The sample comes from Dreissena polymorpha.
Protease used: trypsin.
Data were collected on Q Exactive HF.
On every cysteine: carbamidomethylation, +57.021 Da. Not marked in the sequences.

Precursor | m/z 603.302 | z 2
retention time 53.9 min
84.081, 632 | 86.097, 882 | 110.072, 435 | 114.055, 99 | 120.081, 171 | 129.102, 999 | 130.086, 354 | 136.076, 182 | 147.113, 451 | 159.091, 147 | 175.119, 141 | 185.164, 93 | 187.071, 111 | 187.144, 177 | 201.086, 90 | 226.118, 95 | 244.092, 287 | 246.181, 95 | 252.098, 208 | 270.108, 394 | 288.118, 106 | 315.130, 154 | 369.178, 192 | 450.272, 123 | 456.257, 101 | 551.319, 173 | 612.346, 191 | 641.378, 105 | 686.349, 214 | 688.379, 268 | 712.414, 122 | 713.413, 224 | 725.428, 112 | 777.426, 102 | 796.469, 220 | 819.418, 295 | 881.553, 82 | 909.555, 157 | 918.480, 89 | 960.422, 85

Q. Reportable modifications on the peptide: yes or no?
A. Affirmative: acetylation on the N-terminus.

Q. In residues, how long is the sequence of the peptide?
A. Residue count: 11.

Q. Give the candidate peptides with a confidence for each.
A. [Acetyl]-ASSVMHTGFVK (0.99)

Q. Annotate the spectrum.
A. y1+ = 147.113 | y2+ = 246.181 | y4+ = 450.272 | y5+ = 551.319 | y6+ = 688.379 | y7+ = 819.418 | y8+ = 918.480 | b1+ = 114.055 | b2+ = 201.086 | b3+ = 288.118 | b9+ = 960.422 | y1-H2O+ = 129.102 | y1-NH3+ = 130.086 | b3-H2O+ = 270.108 | b4-H2O+ = 369.178 | K-NH3 immonium = 84.081 | H immonium = 110.072 | F immonium = 120.081